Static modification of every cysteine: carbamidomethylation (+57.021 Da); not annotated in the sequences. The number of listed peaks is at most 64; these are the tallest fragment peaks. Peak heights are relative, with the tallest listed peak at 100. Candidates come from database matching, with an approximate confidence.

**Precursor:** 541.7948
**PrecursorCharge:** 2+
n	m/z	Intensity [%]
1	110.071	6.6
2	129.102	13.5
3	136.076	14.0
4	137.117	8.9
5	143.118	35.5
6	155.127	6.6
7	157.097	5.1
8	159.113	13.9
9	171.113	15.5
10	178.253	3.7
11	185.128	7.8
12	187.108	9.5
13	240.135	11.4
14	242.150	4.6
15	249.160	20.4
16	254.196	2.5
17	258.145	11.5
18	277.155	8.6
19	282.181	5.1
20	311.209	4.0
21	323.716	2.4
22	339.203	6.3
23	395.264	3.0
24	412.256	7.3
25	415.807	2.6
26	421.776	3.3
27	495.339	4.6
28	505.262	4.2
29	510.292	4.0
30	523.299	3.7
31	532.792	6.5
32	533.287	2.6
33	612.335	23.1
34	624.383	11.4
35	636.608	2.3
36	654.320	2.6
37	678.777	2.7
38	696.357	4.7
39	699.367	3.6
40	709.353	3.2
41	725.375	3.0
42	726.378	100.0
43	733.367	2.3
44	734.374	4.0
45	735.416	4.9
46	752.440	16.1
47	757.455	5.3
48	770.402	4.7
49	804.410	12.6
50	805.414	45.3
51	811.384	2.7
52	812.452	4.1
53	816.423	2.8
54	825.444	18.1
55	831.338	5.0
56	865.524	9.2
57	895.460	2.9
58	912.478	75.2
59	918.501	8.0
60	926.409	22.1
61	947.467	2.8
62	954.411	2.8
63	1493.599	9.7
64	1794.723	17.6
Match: GISVNAEQVR[Label:13C(6)15N(4)] 99%
Modifications: a heavy SILAC label on R10; Elemental formula: C38[13C]6H77N11[15N]4O16; Monoisotopic mass: 1081.5755 Da; Mass error: -0.5 ppm; Matched intensity: 50%; Bond coverage: 6 of 9; Source protein: HEAT repeat-containing protein 1 (HEATR1, Q9H583); Location: 1153-1162; Protein's organism: Homo sapiens; Residues whose order the peaks leave open: G1-I2, A6-E7, Q8-V9
Annotated peaks: y1 = 185.13, y3 = 412.26, y5 = 612.34, y6 = 726.38, y7 = 825.44, y8 = 912.48, b2 = 171.11, b3 = 258.15, y6-NH3 = 709.35, y8-NH3 = 895.46, b3-H2O = 240.14, b4-H2O = 339.20, a2 = 143.12, prec-H2O++ = 532.79, prec-NH3++ = 533.29, int. SV-CO = 159.11, int. SV = 187.11

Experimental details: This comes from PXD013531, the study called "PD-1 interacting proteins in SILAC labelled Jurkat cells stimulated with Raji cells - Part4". Sample: Homo sapiens. Digestion of the proteins employed trypsin. Data were collected on Orbitrap Fusion Lumos. These are deconvoluted peaks, so an ion of higher charge, the precursor included, can appear at its 1+ m/z.